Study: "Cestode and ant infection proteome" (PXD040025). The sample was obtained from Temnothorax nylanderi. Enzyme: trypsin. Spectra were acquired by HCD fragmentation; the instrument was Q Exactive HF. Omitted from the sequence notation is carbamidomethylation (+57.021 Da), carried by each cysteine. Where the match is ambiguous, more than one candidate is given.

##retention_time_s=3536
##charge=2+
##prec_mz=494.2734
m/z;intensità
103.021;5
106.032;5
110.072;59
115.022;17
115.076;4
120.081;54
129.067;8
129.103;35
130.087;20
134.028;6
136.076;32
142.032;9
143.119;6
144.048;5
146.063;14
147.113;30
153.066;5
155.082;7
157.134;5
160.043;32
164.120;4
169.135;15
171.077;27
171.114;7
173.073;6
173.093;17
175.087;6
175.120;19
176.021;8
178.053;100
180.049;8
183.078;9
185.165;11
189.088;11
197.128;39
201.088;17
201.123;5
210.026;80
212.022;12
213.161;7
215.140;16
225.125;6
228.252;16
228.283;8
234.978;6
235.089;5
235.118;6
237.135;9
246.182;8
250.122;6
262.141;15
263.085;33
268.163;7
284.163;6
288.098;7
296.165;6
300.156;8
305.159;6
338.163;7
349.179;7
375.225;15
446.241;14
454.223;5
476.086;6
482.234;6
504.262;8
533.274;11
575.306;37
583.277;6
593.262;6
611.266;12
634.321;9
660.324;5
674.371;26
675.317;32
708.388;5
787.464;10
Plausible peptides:
- EAIVAELDK (99%)
Molecular formula: C43H74N10O16; Error: +3.9 ppm; Explained intensity: 21%; Neutral mass: 986.532 Da
Fragment assignments:
147.11 → y1 +K
262.14 → y2 +D
375.23 → y3 +L
504.26 → y4 +E
575.31 → y5 +A
674.37 → y6 +V
787.46 → y7 +I
201.09 → b2 +EA
129.10 → y1-H2O
130.09 → y1-NH3
183.08 → b2-H2O
296.17 → b3-H2O
708.39 → b7-H2O
173.09 → a2